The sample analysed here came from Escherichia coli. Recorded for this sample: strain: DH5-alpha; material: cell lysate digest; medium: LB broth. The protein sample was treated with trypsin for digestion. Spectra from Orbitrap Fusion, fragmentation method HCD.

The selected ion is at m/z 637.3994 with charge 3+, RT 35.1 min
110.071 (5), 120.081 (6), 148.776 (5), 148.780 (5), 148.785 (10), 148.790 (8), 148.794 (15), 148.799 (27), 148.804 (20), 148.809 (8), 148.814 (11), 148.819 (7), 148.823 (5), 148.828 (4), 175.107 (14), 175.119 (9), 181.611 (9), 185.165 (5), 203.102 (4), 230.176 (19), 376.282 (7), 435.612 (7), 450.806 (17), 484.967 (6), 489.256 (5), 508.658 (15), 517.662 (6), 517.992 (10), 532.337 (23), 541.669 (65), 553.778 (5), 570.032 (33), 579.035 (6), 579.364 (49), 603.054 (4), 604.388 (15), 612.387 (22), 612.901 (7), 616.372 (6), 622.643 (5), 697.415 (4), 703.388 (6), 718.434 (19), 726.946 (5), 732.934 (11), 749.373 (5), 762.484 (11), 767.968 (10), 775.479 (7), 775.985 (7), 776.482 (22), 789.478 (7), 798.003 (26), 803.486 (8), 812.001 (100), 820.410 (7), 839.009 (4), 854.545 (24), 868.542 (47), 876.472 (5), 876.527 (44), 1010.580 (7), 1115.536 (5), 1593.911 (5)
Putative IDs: {"[+229.1629]-ALK[+229.1629]EPARPMVAIVG": "75%", "anything else": "25%"}
Precursor neutral mass: 1909.176 Da
Peak identities:
* 175.107 = y2
* 450.806 = b4²⁺
* 604.388 = b7-NH3²⁺
* 612.901 = b7²⁺
* 718.434 = b9-NH3²⁺
* 726.946 = b9²⁺
* 767.968 = b10-NH3²⁺
* 776.482 = b10²⁺
* 803.486 = b11-NH3²⁺
* 812.001 = b11²⁺
* 868.542 = b12²⁺
* 1010.580 = y10